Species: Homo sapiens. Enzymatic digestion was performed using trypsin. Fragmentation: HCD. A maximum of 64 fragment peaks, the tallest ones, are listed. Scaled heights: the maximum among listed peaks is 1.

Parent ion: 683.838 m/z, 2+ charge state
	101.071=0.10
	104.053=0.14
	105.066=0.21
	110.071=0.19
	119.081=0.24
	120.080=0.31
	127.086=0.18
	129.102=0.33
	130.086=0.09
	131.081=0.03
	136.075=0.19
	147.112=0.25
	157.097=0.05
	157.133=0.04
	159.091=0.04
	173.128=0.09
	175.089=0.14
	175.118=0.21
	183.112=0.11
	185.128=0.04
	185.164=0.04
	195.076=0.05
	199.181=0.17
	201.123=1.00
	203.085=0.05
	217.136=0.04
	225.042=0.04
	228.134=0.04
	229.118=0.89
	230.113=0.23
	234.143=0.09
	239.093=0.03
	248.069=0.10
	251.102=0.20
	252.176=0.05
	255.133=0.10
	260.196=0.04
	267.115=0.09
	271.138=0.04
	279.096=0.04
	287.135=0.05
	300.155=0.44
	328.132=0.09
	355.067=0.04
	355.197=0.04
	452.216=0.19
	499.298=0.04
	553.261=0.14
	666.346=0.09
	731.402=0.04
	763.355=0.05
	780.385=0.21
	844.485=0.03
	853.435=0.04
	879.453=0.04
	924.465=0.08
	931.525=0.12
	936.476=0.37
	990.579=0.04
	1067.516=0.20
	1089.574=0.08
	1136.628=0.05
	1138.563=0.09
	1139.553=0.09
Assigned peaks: imm. M = 104.053, y1-H2O+ = 129.102, y1-NH3+ = 130.086, y1+ = 147.112, int(GV) = 157.097, int(LA-CO) = 157.133, int(AM-CO) = 175.089, int(LA) = 185.128, a2+ = 201.123, int(AM) = 203.085, int(NL) = 228.134, b2+ = 229.118, y2+ = 234.143, int(GVN) = 271.138, b3+ = 300.155, y4+ = 452.216, y5+ = 553.261, y6+ = 666.346, y7-NH3+ = 763.355, y7+ = 780.385, y8+ = 879.453, y9+ = 936.476, y10+ = 1067.516, y11+ = 1138.563
Possible sequences:
  N(+0.98)LAMGVNLTSMSK (prob. 99%)
Modified residues: deamidation on N1 | Theoretical neutral mass: 1365.6632 Da | Bond coverage: 10 of 12 | Protein match: Proliferating cell nuclear antigen (PCNA, P12004) | Position in protein: 65-77 | Observed mass: 1365.661 Da